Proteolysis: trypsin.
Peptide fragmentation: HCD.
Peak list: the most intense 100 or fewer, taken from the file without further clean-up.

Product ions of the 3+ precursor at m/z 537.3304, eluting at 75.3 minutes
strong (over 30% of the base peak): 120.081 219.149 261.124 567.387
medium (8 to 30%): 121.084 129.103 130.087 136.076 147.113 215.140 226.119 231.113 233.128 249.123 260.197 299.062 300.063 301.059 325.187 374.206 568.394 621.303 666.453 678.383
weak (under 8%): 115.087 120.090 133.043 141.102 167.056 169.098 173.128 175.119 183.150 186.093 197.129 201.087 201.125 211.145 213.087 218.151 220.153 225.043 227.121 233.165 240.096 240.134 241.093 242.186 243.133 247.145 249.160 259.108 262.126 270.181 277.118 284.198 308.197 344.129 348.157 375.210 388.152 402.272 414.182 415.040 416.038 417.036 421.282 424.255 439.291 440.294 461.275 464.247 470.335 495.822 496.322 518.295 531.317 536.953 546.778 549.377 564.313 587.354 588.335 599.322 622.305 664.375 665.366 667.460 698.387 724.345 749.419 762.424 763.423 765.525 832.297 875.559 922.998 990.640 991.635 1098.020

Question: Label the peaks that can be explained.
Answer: 120.081 (imm. F) | 121.084 (imm. F 13C) | 129.103 (y1-18) | 130.087 (y1-17) | 136.076 (imm. Y) | 147.113 (y1) | 219.149 (a2) | 220.153 (a2 13C) | 242.186 (y2-18) | 247.145 (b2) | 260.197 (y2) | 284.198 (y5^2) | 308.197 (int. PPI) | 325.187 (int. PQV) | 374.206 (int. PYL) | 375.210 (int. PYL 13C) | 421.282 (int. PPIL) | 424.255 (int. PQVV) | 470.335 (y4) | 495.822 (y9^2) | 496.322 (y9^2 13C) | 567.387 (y5) | 568.394 (y5 13C) | 599.322 (int. PYLPQ) | 666.453 (y6) | 667.460 (y6 13C) | 698.387 (int. PYLPQV) | 765.525 (y7) | 990.640 (y9) | 991.635 (y9 13C)

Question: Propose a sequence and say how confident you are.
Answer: FVPYLPQVVPPILK
Match confidence: 99%